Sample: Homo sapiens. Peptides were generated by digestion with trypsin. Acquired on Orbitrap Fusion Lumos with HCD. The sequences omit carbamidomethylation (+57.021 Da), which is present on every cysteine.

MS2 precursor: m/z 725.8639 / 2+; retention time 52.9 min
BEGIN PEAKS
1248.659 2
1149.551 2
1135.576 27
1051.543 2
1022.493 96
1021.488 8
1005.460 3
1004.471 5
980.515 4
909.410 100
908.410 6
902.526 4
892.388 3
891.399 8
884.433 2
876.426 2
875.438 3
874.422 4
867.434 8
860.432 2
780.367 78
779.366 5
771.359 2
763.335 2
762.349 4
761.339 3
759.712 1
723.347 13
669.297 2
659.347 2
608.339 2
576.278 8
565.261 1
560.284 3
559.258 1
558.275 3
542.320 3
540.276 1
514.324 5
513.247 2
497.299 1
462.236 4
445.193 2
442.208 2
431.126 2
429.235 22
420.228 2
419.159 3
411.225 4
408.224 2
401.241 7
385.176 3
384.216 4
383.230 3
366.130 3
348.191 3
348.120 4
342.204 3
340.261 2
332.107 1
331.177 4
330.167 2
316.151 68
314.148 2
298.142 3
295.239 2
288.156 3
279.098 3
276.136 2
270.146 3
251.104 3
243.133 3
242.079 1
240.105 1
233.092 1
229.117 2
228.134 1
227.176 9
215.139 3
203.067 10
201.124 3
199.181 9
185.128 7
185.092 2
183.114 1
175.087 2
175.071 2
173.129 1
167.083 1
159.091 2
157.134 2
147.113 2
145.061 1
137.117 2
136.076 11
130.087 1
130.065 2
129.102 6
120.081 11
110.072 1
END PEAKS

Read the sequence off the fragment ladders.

The neutral mass of the precursor (m/z 725.8639, 2+) is 1449.713 Da.

y-ion ladder, read starting at the C-terminus, from H2O plus a proton (19.018):
y1 185.128: +166.110 = R(+10.01)
y2 348.191: +163.063 = Y
y3 462.236: +114.045 = N
y4 576.278: +114.042 = N
y5 723.347: +147.069 = F
y6 780.367: +57.020 = G
y7 909.410: +129.043 = E
y8 1022.493: +113.083 = L/I
y9 1135.576: +113.083 = L/I
y10 1248.659: +113.083 = L/I
From the final y ion to the whole peptide (MH+): 202.06 = perhaps A + M, or D + S (order unknown)

With a proton (1.007) as the starting point, the b ladder from the N-terminus reads:
b2 203.067: +202.060 = perhaps A + M, or D + S (order unknown)
b3 316.151: +113.084 = L/I
b4 429.235: +113.084 = L/I
b5 542.320: +113.085 = L/I

Together the steps give [gap 202.060]LLLEGFNNYR[Label:13C(6)15N(4)], with each open stretch written as its mass. L stands for leucine or isoleucine, which have the same mass.

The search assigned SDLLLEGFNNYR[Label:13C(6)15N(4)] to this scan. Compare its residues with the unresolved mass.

The gap of 202.060 is SD, calculated 202.059.
Total: 1449.713 Da calculated, 1449.713 Da from the precursor.

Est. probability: 99%
Annotation: Imm-F 120.081, Imm-Y 136.076, a2+ 175.071, y1+ 185.128, int LL-CO 199.181, int DL-CO 201.124, b2+ 203.067, int LE-CO 215.139, int LL 227.176, int DL 229.117, int LE 243.133, a3+ 288.156, b3-H2O+ 298.142, b3+ 316.151, int LLL 340.261, int DLL 342.204, y2+ 348.191, a4+ 401.241, b4-H2O+ 411.225, b4+ 429.235, y3+ 462.236, a5+ 514.324, b5+ 542.320, y4+ 576.278, y5+ 723.347, y6-NH3+ 763.335, y6+ 780.367, y7-H2O+ 891.399, y7-NH3+ 892.388, y7+ 909.410, y8-NH3+ 1005.460, y8+ 1022.493, y9+ 1135.576, y10+ 1248.659